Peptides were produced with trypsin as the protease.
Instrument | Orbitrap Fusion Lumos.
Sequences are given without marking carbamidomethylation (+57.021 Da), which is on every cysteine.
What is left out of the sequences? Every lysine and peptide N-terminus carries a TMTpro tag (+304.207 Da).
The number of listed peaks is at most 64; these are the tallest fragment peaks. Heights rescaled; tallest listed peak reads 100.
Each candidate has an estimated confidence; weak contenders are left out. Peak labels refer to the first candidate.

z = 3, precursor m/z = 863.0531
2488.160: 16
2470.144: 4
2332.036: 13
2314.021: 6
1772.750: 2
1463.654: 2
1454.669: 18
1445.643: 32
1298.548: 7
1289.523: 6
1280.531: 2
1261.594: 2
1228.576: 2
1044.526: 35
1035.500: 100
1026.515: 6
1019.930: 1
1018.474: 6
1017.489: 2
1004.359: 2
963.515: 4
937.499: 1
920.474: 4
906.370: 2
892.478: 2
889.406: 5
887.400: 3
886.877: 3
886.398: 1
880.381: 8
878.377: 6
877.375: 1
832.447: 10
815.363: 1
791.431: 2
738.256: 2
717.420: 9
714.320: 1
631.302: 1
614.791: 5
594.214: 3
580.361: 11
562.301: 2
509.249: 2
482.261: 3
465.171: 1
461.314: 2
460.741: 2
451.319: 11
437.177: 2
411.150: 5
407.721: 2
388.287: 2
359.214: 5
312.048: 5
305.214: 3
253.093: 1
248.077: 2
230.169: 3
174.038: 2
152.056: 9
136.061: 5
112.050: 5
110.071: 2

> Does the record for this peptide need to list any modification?
Yes, phosphorylation on S9.

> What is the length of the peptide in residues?
Number of residues: 16.

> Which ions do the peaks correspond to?
y1 +K at 451.319, y2 +E at 580.361, y3 +H at 717.420, y3^2 at 359.214, y4 +D at 832.447, y6 +PD at 1044.526, b1 +R at 461.314, b4 +SNE at 791.431, b5 +E at 920.474, b5^2 at 460.741, b6 +D at 1035.500, b8 +PE at 1261.594, b8^2 at 631.302, y4-18^2 at 407.721, y6-18 at 1026.515, y8-98 at 1228.576, y8-98^2 at 614.791, y10-98 at 1454.669, b6-18 at 1017.489, b6-17 at 1018.474, b6-18^2 at 509.249, b10-98 at 1445.643, b13-98 at 1772.750, b13-98^2 at 886.877, b15-98^2 at 1019.930, a5 at 892.478, internal-DH at 253.093, internal-PDDH at 465.171, internal-PDDHE at 594.214, imm(H) at 110.071, intact tag at 305.214

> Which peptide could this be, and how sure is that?
RSNEEDPES[+79.9663]DPDDHEK
Match confidence: 0.99